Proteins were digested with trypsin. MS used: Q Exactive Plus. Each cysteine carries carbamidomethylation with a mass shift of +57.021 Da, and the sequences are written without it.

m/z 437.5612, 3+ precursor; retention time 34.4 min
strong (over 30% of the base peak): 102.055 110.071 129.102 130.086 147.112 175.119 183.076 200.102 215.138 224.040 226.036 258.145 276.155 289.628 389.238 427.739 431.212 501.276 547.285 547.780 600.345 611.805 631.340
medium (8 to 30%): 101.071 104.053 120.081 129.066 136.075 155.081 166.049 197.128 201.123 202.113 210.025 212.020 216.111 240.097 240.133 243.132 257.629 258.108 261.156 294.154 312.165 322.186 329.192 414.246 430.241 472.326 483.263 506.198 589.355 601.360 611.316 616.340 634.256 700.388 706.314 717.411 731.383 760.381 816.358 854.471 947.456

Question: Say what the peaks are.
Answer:
y(1)	147.112
y(1)-18	129.102
imm(H)	110.071
y(1)-17	130.086
y(2)-18	258.145
y(10)-17^2+	611.805
imm(E)	102.055
b(2)-17	183.076
y(9)-17^2+	547.780
y(2)	276.155
b(2)	200.102
y(9)-18^2+	547.285
y(7)^2+	427.739
y(3)	389.238
y(5)	589.355
y(6)	717.411
imm(Q)	101.071
y(7)	854.471
y(6)-17	700.388
y(10)-18^2+	611.316

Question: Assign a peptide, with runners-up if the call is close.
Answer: {"AQQEHQSLLEK": 0.99}

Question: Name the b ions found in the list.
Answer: b2.